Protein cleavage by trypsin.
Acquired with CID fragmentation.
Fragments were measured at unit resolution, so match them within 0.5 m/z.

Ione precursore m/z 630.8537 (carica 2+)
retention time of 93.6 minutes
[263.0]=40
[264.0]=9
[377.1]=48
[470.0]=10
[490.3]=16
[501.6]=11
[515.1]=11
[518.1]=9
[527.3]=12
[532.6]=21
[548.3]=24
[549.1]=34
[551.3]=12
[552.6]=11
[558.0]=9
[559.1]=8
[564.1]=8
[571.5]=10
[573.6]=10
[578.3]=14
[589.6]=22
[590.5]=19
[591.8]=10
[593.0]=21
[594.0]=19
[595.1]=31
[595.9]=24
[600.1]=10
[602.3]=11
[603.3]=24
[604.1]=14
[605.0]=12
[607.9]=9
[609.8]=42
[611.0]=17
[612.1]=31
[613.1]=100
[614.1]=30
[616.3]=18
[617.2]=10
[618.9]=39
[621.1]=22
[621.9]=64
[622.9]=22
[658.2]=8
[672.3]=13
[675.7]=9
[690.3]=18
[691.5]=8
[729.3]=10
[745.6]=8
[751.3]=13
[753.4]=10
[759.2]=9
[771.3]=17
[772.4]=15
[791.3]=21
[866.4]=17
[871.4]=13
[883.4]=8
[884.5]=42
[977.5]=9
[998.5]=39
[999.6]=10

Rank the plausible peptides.
1. VALWTTVINPF - firm, 99%

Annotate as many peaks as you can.
263.0  y2
377.1  y3
470.0  b4
490.3  y4
621.9  precursor-18^2
672.3  b6
690.3  y6
691.5  y6 M+1
753.4  b7-18
771.3  b7
791.3  y7
866.4  b8-18
884.5  b8
977.5  y8
998.5  b9
999.6  b9 M+1